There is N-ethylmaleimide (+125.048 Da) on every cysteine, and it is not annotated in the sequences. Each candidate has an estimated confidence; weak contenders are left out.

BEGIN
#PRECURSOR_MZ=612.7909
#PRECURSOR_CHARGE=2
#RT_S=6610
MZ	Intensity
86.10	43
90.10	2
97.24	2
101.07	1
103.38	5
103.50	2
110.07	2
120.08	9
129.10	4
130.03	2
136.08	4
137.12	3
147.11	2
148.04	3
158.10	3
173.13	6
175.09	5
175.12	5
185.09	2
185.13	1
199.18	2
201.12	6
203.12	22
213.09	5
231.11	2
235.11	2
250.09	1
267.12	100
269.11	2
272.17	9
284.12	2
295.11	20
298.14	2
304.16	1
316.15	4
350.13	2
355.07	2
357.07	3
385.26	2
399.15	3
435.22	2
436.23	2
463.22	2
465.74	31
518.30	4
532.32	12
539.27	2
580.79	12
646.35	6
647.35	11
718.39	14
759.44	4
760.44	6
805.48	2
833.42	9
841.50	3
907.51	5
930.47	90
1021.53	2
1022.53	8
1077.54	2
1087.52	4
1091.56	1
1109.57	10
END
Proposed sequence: M[Oxidation]FPDADFLPR [99%]
PTMs: oxidation on M1; Elemental formula: C56H81N13O16S; Mass error: +2.2 ppm; Protein match: Rab proteins geranylgeranyltransferase component A (Rep, Q9V8W3); Position in protein: 458-467; Protein's organism: Drosophila melanogaster; Observed mass: 1223.567 Da; Stretches of unproven order: none
Annotation: {"86.10": "imm. L/I", "120.08": "imm. F", "175.12": "y1", "185.09": "internal PD-28", "213.09": "internal PD", "231.11": "b2-64", "267.12": "a2", "272.17": "y2", "284.12": "internal PDA", "295.11": "b2", "385.26": "y3", "399.15": "internal PDAD", "465.74": "y8(2+)", "532.32": "y4", "539.27": "y9(2+)", "580.79": "precursor-64(2+)", "647.35": "y5", "718.39": "y6", "833.42": "y7", "930.47": "y8", "1077.54": "y9"}

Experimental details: This one is from Drosophila melanogaster. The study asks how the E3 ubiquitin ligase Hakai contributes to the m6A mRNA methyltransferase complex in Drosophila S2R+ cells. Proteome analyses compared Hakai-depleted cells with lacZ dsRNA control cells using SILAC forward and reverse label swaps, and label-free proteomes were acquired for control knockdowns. Sample details: strain: S2R+; material: cells; silac mix: Hakai knockdown (heavy) vs lacZ control knockdown (light), forward. Protein digestion was performed with trypsin. The instrument in this experiment was Q Exactive Plus; ions were fragmented by HCD.